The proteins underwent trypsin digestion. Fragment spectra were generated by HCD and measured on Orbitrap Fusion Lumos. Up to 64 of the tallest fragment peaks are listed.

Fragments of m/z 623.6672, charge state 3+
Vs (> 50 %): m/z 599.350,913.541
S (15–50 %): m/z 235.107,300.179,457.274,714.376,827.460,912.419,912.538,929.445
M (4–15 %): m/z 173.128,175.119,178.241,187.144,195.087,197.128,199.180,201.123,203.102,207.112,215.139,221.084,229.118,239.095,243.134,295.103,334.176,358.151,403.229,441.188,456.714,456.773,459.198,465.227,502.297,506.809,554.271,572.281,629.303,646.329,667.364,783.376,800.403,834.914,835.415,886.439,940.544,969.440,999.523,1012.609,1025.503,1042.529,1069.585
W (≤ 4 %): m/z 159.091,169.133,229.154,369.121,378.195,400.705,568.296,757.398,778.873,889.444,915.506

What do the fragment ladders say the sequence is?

Precursor: m/z 623.6672; charge: 3+; neutral mass: 1867.980 Da.

In the y series, reading runs from the C-terminus and begins at water plus a proton (19.018):
y1 175.119: +156.101 = R
y3 403.229: +228.110 = tentatively D + L/I, or E + V, or M + P, order unknown
y4 502.297: +99.068 = V
y5 599.350: +97.053 = P
y6 714.376: +115.026 = D
y7 827.460: +113.084 = L/I
y8 940.544: +113.084 = L/I
y9 1069.585: +129.041 = E
Spacing between the final y ion and MH+: 799.40 = a gap that this step does not resolve

b fragments, read from the N-terminus, starting with one proton (1.007):
b2 195.087: +194.080 = tentatively G + H, order unknown
b3 358.151: +163.064 = Y
b4 459.198: +101.047 = T
b5 572.281: +113.083 = L/I
b6 629.303: +57.022 = G
b7 800.403: +171.100 = K(+43.01)
b8 929.445: +129.042 = E
b9 1042.529: +113.084 = L/I

Sequence with mass gaps: {194.080}YTLGK(+43.01)ELLDPV{228.110}R. Each L may be isoleucine.

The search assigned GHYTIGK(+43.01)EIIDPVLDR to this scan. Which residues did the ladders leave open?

194.080 = GH (calculated 194.080)
228.110 = LD (calculated 228.111)
Whole peptide: calculated 1867.979 Da, measured 1867.980.

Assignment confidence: 90%
Peak labels: {"int. PV-CO": 169.133, "y1": 175.119, "int. TI-CO": 187.144, "b2": 195.087, "int. PV": 197.128, "int. ID-CO": 201.123, "int. TI": 215.139, "int. ID": 229.118, "int. EI": 243.134, "y5²⁺": 300.179, "b3": 358.151, "b7²⁺": 400.705, "y3": 403.229, "b4-H2O": 441.188, "b8-NH3²⁺": 456.714, "b4": 459.198, "b8²⁺": 465.227, "y4": 502.297, "b5-H2O": 554.271, "b5": 572.281, "y5": 599.350, "b6": 629.303, "y6": 714.376, "b7-NH3": 783.376, "b7": 800.403, "y7": 827.460, "b8-NH3": 912.419, "b8": 929.445, "y8": 940.544, "b9-NH3": 1025.503, "b9": 1042.529, "y9": 1069.585}